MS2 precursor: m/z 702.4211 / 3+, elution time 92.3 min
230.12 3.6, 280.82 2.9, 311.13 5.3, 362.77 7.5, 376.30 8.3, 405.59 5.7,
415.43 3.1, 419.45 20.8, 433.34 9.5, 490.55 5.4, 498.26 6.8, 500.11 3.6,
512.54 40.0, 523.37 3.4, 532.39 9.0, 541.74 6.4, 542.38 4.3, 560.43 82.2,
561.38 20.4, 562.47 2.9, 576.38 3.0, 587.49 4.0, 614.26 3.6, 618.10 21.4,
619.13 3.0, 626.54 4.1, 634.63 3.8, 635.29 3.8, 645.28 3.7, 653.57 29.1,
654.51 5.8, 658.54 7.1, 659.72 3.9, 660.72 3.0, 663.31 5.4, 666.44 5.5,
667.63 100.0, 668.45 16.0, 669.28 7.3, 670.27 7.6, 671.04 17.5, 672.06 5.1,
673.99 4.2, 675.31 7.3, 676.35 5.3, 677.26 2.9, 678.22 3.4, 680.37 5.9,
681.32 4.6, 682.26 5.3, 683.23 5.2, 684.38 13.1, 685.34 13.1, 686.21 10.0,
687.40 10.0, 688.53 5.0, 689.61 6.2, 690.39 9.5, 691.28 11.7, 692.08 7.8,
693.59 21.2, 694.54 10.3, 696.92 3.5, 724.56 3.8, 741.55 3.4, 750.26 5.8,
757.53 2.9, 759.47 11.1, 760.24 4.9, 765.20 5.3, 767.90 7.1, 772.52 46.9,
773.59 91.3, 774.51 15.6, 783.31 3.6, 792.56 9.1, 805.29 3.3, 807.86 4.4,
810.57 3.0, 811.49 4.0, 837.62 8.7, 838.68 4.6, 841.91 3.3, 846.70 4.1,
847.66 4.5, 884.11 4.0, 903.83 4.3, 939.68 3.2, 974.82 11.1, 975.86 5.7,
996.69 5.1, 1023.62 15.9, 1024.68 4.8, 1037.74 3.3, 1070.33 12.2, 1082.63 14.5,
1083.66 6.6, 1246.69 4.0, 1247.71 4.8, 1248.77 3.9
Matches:
1. [TMT6plex]-K[TMT6plex]HIWPNVPDPSK[TMT6plex] 99%
Modified residues: a TMT 6/10/11-plex tag on the N-terminus, a TMT 6/10/11-plex tag on K1 and a TMT 6/10/11-plex tag on K12
Mass error: +0.6 ppm
Explained intensity: 50%
Source protein: Interleukin-6 receptor subunit beta (IL6ST, P40189)
Precursor neutral mass: 2104.241 Da
Peaks accounted for: 376.30 -> y1; 419.45 -> b3++; 512.54 -> b4++; 560.43 -> y3; 561.38 -> y3 iso1; 587.49 -> b1; 618.10 -> b6++; 667.63 -> b7++; 675.31 -> y4; 691.28 -> y10++; 724.56 -> b2; 772.52 -> y5; 773.59 -> b9++; 837.62 -> b3; 838.68 -> b3 iso1; 1023.62 -> b4; 1024.68 -> b4 iso1; 1082.63 -> y8; 1083.66 -> y8 iso1

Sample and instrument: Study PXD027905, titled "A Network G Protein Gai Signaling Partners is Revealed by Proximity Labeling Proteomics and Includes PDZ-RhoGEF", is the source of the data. The specimen is from Homo sapiens. Protease used: trypsin. Which instrument and fragmentation? Orbitrap Fusion and CID. Low-resolution MS/MS; allow 0.5 m/z on fragment masses.